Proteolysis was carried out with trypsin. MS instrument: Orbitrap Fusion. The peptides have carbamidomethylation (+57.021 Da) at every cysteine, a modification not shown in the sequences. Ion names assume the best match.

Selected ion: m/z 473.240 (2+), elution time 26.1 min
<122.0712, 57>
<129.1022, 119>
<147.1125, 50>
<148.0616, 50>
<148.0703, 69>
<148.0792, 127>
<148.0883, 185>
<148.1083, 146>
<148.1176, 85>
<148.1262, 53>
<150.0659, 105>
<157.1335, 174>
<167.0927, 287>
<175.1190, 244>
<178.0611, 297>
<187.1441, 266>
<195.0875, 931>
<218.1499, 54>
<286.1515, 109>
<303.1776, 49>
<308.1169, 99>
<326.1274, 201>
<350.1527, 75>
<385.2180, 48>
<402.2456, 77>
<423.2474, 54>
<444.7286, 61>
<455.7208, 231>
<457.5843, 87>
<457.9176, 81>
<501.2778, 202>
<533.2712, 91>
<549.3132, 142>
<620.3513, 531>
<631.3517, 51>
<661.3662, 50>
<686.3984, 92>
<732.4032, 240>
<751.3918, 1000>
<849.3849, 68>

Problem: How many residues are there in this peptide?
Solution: Its length is 8 residues.

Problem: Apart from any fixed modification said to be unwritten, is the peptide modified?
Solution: None to report.

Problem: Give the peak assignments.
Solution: {"y1 +R": 175.12, "y2 +Q": 303.18, "y3 +V": 402.25, "y4 +F": 549.31, "y5 +A": 620.35, "y6 +M": 751.39, "y7^2 +H": 444.73, "b2 +GH": 195.09, "b3 +M": 326.13, "y2-NH3": 286.15, "y3-NH3": 385.22, "b3-H2O": 308.12, "a2": 167.09, "MAF internal": 350.15}

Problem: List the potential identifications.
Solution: GHMAFVQR 99%

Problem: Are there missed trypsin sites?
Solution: It has none.

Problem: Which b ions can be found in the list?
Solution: b2 and b3.

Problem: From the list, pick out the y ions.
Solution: y1, y2, y3, y4, y5, y6 and y7.

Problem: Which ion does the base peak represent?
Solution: m/z 751.3918 is y6: the last 6 residues (MAFVQR), charge 1+.